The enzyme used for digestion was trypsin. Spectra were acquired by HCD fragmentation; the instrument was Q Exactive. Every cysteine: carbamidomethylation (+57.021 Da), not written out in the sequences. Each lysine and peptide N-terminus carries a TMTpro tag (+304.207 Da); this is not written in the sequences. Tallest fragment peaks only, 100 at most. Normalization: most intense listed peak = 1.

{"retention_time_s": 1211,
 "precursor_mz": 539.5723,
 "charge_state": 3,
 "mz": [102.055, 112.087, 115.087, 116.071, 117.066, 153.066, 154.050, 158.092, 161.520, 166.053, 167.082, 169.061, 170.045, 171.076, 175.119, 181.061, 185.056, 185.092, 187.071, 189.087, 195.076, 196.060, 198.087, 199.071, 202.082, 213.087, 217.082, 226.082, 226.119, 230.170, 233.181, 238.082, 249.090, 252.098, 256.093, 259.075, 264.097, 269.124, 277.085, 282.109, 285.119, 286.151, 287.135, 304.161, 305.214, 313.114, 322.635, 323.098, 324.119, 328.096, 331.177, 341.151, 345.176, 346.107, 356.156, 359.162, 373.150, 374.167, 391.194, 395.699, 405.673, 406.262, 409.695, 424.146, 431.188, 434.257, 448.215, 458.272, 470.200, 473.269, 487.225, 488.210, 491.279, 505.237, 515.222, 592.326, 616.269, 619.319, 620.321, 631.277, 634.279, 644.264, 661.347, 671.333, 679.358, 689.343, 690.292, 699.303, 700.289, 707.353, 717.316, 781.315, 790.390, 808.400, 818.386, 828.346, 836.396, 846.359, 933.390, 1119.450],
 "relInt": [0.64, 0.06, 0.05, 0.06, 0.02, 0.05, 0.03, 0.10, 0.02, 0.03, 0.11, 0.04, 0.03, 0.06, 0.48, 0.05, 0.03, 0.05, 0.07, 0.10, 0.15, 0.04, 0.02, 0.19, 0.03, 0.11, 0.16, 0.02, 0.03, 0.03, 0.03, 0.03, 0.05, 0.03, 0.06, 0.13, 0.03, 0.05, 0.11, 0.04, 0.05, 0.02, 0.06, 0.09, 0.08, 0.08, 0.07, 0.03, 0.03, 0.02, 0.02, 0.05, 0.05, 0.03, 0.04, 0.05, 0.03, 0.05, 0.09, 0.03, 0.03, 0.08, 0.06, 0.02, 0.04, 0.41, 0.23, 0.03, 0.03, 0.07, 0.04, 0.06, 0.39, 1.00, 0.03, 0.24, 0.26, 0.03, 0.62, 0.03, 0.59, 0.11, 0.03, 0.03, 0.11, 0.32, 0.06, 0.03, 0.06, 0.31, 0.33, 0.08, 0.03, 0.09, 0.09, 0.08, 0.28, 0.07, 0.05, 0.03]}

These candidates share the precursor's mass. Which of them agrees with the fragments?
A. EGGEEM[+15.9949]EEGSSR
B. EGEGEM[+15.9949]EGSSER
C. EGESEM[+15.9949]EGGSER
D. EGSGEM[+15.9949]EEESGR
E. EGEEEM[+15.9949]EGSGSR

Final answer: C, EGESEM[+15.9949]EGGSER. Matching the b and y ions to the spectrum gives 3 for A, 6 for B, 12 for C, 4 for D and 4 for E.

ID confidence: near certain
Annotation:
m/z 505.237: y5
m/z 102.055: immonium E
m/z 620.321: b3
m/z 634.279: y6
m/z 175.119: y1
m/z 434.257: b1
m/z 491.279: b2
m/z 717.316: y7-CH4SO
m/z 689.343: b4-H2O
m/z 707.353: b4
m/z 836.396: b5
m/z 616.269: y6-H2O
m/z 592.326: a3
m/z 448.215: y4
m/z 199.071: ES-H2O internal
m/z 217.082: ES internal
m/z 259.075: EM[+15.9949]-H2O internal
m/z 679.358: a4
m/z 277.085: EM[+15.9949] internal
m/z 189.087: ES-CO internal
m/z 158.092: y1-NH3
m/z 808.400: a5
m/z 304.161: y2
m/z 818.386: b5-H2O
m/z 391.194: y3
m/z 305.214: cleaved tag
m/z 781.315: y7
m/z 406.262: a1
m/z 473.269: b2-H2O
m/z 187.071: GE internal
m/z 846.359: y8-CH4SO
m/z 287.135: y2-NH3
m/z 112.087: immonium R-NH3
m/z 488.210: y5-NH3
m/z 249.090: EM[+15.9949]-CO internal
m/z 933.390: y9-CH4SO
m/z 374.167: y3-NH3
m/z 487.225: y5-H2O
m/z 169.061: GE-H2O internal
m/z 431.188: y4-NH3
m/z 202.082: GGS internal
m/z 1119.450: y11-CH4SO
m/z 286.151: y2-H2O